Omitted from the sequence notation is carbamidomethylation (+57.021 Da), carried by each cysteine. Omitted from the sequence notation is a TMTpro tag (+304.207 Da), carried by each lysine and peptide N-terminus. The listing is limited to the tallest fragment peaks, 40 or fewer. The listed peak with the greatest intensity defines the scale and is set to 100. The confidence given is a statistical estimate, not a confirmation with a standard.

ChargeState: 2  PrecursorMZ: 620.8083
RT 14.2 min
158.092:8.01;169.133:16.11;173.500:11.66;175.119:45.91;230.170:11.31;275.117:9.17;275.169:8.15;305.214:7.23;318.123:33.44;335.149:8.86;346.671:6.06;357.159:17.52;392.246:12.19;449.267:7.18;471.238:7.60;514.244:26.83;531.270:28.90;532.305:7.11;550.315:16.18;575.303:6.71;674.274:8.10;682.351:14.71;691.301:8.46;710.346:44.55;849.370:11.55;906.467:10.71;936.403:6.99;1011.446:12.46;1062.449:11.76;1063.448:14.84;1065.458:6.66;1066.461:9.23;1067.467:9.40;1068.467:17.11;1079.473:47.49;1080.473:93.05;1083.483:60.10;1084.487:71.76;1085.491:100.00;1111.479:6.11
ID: SGTCPVCR
Confidence: firm
Could also be: n/a
Modified residues: only the fixed ones; Monoisotopic mass: 1239.6025 Da; Precursor error: -0.3 ppm; Explained intensity: 37%; Cleavages seen: 6 of 7; Precursor neutral mass: 1239.602 Da
Peaks accounted for:
158.092:8.01 <y1-17>;169.133:16.11 <none>;173.500:11.66 <none>;175.119:45.91 <y1>;230.170:11.31 <none>;275.117:9.17 <none>;275.169:8.15 <none>;305.214:7.23 <whole tag>;318.123:33.44 <y2-17>;335.149:8.86 <y2>;346.671:6.06 <none>;357.159:17.52 <CPV internal>;392.246:12.19 <b1>;449.267:7.18 <b2>;471.238:7.60 <none>;514.244:26.83 <y4-17>;531.270:28.90 <y4>;532.305:7.11 <b3-18>;550.315:16.18 <b3>;575.303:6.71 <none>;674.274:8.10 <y5-17>;682.351:14.71 <a4>;691.301:8.46 <y5>;710.346:44.55 <b4>;849.370:11.55 <y7>;906.467:10.71 <b6>;936.403:6.99 <none>;1011.446:12.46 <none>;1062.449:11.76 <none>;1063.448:14.84 <none>;1065.458:6.66 <none>;1066.461:9.23 <none>;1067.467:9.40 <none>;1068.467:17.11 <none>;1079.473:47.49 <none>;1080.473:93.05 <none>;1083.483:60.10 <none>;1084.487:71.76 <none>;1085.491:100.00 <none>;1111.479:6.11 <none>

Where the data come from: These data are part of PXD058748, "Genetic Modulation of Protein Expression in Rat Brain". Taxon: Rattus norvegicus. Sample details: material: whole brain. The enzyme used for digestion was trypsin. Precursors were fragmented using HCD; instrument: Orbitrap Fusion.